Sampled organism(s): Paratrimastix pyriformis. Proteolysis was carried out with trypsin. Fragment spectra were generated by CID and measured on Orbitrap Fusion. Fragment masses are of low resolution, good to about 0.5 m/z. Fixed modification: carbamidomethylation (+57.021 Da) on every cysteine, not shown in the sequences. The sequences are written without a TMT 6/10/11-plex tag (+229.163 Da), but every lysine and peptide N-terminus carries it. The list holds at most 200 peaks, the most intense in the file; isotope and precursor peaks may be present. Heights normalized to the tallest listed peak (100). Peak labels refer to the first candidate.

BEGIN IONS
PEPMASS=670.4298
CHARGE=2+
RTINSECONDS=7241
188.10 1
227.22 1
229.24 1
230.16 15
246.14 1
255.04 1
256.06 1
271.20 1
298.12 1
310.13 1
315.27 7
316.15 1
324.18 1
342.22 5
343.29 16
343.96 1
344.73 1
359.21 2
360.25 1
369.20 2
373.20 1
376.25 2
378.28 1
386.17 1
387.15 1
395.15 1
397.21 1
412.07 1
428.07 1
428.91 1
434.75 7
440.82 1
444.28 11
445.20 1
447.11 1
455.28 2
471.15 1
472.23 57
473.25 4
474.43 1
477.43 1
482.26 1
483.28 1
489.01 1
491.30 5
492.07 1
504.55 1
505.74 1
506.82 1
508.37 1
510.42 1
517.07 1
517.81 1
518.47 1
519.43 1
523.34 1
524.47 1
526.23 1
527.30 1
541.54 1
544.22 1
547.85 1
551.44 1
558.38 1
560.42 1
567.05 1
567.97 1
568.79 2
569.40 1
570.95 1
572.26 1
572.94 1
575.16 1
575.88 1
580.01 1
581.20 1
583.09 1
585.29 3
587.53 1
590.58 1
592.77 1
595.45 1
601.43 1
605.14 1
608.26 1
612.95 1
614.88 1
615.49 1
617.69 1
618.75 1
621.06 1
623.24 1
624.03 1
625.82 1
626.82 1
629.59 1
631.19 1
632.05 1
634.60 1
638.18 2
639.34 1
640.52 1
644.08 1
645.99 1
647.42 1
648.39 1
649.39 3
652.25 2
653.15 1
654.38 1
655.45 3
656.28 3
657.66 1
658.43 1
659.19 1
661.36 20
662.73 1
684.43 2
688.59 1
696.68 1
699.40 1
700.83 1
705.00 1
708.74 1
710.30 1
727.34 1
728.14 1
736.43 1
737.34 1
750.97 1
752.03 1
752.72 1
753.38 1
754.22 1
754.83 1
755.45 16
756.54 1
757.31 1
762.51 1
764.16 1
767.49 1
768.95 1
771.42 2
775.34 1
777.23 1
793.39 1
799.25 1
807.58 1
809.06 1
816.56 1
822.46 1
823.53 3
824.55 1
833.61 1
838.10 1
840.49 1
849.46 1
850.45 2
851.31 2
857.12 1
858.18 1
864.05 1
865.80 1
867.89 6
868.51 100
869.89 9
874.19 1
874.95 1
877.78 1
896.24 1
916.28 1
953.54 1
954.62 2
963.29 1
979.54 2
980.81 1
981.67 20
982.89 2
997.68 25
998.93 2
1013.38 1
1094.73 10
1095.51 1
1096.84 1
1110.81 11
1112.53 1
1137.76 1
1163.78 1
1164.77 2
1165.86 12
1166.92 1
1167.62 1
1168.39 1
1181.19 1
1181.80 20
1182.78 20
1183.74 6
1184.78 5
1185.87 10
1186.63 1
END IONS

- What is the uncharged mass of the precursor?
  (m/z − 1.00728) × 2 = 1338.845 Da.

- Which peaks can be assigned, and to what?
  315.27: a1
342.22: y3-NH3
343.29: b1
359.21: y3
360.25: y3 isotope
434.75: y8++
444.28: a2
472.23: b2 or y4
585.29: y5
661.36: precursor-H2O++
684.43: y6
755.45: b5
756.54: b5 isotope
868.51: y8 or b6
979.54: y9-H2O
981.67: b7
997.68: y9
1094.73: b8
1165.86: b9
1166.92: b9 isotope

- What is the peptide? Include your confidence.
  LEPSVLILAR
Estimated confidence: confident

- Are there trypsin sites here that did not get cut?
  None.

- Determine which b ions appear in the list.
  b1, b5, b7, b8 and b9.

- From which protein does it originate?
  Mannosyltransferase (PAPYR_3607, A0ABQ8UPK8), residues 499 to 508.